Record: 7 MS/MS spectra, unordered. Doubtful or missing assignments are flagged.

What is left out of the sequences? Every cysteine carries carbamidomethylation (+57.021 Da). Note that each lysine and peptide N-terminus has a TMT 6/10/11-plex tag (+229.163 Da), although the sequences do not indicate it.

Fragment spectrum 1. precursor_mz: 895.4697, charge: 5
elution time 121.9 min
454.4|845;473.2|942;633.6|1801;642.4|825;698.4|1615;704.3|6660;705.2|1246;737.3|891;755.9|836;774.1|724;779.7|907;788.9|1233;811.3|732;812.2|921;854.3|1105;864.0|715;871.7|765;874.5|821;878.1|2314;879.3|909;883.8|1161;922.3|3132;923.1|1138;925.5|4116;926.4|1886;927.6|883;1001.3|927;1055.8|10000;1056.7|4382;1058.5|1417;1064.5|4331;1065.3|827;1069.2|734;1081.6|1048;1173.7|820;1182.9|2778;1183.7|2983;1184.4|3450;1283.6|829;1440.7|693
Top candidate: SYLSSSAPSSSPAGLDGSQQGAVPGLGPKPGCTDLGTGPK
Posterior probability: 0.60
Alternatives: none of these - 0.40
Measured neutral mass: 4472.312 Da
Fragment assignments: 473.2 is y2, 922.3 is y14^2, 1055.8 is y17^2, 1064.5 is y29^3, 1183.7 is y33^3, 854.3 is b6, 925.5 is b7, 1283.6 is b11, 642.4 is b11^2, 811.3 is b15^2, 1069.2 is b20^2, 1182.9 is b23^2, 1173.7 is b23-H2O^2, 1081.6 is a9, 926.4 is b7+i

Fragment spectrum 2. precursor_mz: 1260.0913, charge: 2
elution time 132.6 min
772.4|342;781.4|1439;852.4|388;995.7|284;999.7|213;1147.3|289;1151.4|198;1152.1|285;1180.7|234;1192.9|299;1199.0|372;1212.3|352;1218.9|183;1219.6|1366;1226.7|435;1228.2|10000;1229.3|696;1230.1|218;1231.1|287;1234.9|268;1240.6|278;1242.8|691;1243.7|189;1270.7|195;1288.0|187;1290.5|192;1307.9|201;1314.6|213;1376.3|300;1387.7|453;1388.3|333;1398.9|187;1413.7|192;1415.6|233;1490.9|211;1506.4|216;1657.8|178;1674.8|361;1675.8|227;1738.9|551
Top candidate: LCYDAFTENM[+15.9949]AGENQLLER
Posterior probability: 0.90
Mods: oxidation on M10
Precursor error: +0.4 ppm
Bonds covered: 4 of 18
Protein: DNA-dependent protein kinase catalytic subunit (PRKDC, P78527)
Protein's organism: Homo sapiens
Measured neutral mass: 2518.168 Da
Fragment assignments: 772.4 is y6, 1738.9 is y15, 781.4 is b4, 852.4 is b5, 1490.9 is b10

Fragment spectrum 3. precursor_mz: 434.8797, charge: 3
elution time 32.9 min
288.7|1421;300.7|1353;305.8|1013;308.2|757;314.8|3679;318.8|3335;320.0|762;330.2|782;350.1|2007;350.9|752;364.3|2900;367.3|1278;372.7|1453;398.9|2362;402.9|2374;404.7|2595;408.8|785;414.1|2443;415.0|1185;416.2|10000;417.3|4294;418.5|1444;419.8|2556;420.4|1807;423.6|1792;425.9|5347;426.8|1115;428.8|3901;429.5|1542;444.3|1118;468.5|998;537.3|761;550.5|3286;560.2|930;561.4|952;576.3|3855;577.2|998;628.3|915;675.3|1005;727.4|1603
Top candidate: HTCVCPSGR
Posterior probability: 0.99
Mods: only the fixed ones
Precursor error: +0.1 ppm
Bonds covered: 4 of 8
Protein: Protocadherin Fat 1 (FAT1, Q14517)
Protein's organism: Homo sapiens
Measured neutral mass: 1301.617 Da
Fragment assignments: 416.2 is y4, 576.3 is y5, 288.7 is y5^2, 675.3 is y6, 367.3 is b1, 628.3 is b3, 314.8 is b3^2, 727.4 is b4, 364.3 is b4^2, 444.3 is b5^2, 428.8 is parent-H2O^3, 577.2 is y5+i

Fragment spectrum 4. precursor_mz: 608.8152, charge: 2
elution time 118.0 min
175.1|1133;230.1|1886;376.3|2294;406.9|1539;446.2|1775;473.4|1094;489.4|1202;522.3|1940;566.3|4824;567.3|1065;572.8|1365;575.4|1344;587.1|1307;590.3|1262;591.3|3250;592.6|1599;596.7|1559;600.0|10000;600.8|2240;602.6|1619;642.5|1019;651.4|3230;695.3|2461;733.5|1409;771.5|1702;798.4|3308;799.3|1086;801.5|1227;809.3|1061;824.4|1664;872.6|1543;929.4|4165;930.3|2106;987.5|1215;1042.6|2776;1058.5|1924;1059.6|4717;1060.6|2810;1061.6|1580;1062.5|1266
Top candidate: YEEFMLR
Posterior probability: 0.99
Mods: only the fixed ones
Precursor error: -0.2 ppm
Bonds covered: 6 of 6
Measured neutral mass: 1215.616 Da
Fragment assignments: 175.1 is y1, 566.3 is y4, 695.3 is y5, 824.4 is y6, 522.3 is b2, 651.4 is b3, 798.4 is b4, 929.4 is b5, 1042.6 is b6, 600.0 is parent-H2O^2, 567.3 is y4+i, 799.3 is b4+i, 930.3 is b5+i

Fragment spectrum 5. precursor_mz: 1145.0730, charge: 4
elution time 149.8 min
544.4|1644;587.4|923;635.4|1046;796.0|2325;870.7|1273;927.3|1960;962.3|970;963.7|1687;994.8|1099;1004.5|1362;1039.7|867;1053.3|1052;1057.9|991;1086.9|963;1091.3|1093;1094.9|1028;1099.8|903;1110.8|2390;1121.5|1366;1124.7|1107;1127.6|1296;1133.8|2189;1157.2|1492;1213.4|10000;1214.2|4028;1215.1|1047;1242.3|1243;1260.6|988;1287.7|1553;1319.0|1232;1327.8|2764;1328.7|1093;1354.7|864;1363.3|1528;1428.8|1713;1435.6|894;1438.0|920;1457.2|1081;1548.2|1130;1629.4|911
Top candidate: LLMSDGLNTLSSFMLATQLNPLVEEEQLSSNCVCQIHR
Posterior probability: 0.90
Mods: only the fixed ones
Precursor error: -0.2 ppm
Bonds covered: 10 of 37
Protein: Replication protein A 70 kDa DNA-binding subunit (RPA1, P27694)
Protein's organism: Homo sapiens
Measured neutral mass: 4576.263 Da
Fragment assignments: 1260.6 is y10, 1099.8 is y18^2, 1213.4 is y20^2, 1327.8 is y22^2, 1363.3 is y23^2, 1039.7 is y26^3, 587.4 is b3, 1287.7 is b10, 870.7 is b14^2, 1133.8 is b19^2, 1124.7 is b19-H2O^2

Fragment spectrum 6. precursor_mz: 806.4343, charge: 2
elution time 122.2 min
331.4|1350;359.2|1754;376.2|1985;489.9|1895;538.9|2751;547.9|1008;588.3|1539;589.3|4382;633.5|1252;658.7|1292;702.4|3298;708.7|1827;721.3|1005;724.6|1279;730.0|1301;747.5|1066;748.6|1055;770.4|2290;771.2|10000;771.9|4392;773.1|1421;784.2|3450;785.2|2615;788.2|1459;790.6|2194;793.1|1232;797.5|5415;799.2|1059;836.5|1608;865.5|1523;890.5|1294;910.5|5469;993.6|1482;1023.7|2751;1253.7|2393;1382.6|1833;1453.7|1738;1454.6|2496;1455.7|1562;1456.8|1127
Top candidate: ETEIYQTVLMR
Posterior probability: 0.99
Mods: only the fixed ones
Precursor error: -0.0 ppm
Bonds covered: 5 of 10
Measured neutral mass: 1610.854 Da
Fragment assignments: 747.5 is y6, 910.5 is y7, 1023.7 is y8, 1253.7 is y10, 359.2 is b1, 589.3 is b3, 702.4 is b4, 865.5 is b5, 993.6 is b6, 331.4 is a1, 797.5 is parent-H2O^2

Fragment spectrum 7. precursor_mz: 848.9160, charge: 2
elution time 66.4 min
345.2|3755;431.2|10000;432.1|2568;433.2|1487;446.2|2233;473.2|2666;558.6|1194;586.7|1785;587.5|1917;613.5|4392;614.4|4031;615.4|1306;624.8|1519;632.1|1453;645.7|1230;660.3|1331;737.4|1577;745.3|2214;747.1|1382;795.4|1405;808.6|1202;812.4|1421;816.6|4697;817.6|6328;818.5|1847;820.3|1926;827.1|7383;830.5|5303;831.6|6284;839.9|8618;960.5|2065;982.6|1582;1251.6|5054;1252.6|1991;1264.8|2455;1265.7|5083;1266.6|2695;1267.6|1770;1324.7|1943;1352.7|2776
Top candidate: DTPGHGSGWAETPR
Posterior probability: 0.90
Mods: only the fixed ones
Precursor error: +0.4 ppm
Bonds covered: 5 of 13
Protein: Splicing factor 3B subunit 1 (SF3B1, O75533)
Protein's organism: Homo sapiens
Measured neutral mass: 1695.817 Da
Fragment assignments: 816.6 is y7, 960.5 is y9, 1251.6 is y12, 1352.7 is y13, 345.2 is b1, 446.2 is b2, 737.4 is b5, 1324.7 is b11, 839.9 is parent-H2O^2, 1252.6 is y12+i

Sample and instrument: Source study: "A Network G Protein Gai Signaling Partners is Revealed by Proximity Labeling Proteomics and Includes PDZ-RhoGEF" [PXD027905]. In terms of species, the sample is from Homo sapiens. The study used BioID2 proximity labeling in intact cells to find proteins that selectively interact with the GTP-bound (active) form of Gαi1. Biotinylated proteins from cells expressing BioID2-tagged Gαi1 constructs, including a constitutively active mutant, were compared by TMT 10-plex quantitative proteomics. All conditions are multiplexed in one pooled, fractionated sample. The digest was prepared with trypsin. Tandem mass spectra were obtained on Orbitrap Fusion by means of CID fragmentation. Fragment tolerance: 0.5 m/z.